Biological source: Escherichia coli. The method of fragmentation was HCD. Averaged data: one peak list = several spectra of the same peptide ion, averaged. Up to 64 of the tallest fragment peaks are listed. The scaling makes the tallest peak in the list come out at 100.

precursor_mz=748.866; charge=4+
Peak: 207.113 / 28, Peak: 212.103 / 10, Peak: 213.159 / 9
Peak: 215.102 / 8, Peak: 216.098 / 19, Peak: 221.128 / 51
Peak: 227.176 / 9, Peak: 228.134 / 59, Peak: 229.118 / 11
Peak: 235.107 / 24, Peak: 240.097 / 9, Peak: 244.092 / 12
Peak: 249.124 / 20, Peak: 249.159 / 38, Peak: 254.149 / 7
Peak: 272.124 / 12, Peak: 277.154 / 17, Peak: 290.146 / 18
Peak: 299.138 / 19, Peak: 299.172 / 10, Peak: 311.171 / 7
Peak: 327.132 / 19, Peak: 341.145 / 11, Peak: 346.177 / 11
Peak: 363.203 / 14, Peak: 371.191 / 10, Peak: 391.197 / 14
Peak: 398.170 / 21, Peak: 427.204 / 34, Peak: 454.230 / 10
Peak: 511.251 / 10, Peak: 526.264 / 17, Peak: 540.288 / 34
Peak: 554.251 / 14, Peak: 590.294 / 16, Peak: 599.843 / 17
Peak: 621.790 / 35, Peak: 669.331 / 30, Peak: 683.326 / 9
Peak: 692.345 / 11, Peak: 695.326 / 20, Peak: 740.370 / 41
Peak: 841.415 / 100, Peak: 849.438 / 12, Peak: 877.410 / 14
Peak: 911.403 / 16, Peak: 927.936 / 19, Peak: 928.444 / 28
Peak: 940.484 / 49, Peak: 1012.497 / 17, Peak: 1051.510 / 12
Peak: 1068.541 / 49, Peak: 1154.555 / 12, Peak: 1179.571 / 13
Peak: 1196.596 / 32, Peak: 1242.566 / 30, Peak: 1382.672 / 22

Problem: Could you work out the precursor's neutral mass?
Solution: Computed: 2991.435 Da. Method: (m/z − 1.00728) × 4.

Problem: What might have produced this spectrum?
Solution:
1. GVAYYIEAGTLTNEQWQQVTAELHDR	99%

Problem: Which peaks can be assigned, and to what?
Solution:
290.15	y2
427.20	y3
540.29	y4
669.33	y5
740.37	y6
841.42	y7
940.48	y8
1068.54	y9
1196.60	y10
1382.67	y11
877.41	y14++
927.94	y15++
228.13	b3
391.20	b4
1051.51	y9-NH3
526.26	y9-NH3++
1179.57	y10-NH3
590.29	y10-NH3++
683.33	y11-NH3++
1154.56	y20-H2O++
363.20	a4
207.11	int. AY-CO
216.10	int. TN
235.11	int. AY
244.09	int. NE
249.16	int. YI-CO
277.15	int. YI
299.14	int. YY-CO
327.13	int. YY
371.19	int. IEAG
398.17	int. AYY
511.25	int. AYYI
928.44	y15++ isotope

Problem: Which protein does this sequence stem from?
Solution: Phosphoribosylformylglycinamidine synthase (purL, P15254), residues 109 to 134.

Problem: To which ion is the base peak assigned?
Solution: m/z 841.415 is y7: the last 7 residues (TAELHDR), charge 1+.